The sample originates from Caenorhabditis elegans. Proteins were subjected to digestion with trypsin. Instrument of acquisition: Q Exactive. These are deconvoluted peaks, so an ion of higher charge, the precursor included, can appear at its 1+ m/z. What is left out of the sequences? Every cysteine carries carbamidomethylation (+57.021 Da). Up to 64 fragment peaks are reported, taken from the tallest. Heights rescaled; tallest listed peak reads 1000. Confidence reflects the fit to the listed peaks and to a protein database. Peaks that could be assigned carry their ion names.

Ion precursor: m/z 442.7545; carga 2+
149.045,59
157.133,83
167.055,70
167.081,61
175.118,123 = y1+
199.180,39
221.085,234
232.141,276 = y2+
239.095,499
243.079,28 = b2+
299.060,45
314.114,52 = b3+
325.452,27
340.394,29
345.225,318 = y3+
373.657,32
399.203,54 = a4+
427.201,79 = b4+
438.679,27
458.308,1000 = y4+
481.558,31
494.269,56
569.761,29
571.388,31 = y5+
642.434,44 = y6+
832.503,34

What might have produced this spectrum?
- [Gln->pyro-Glu]-QMAILLGR: 0.99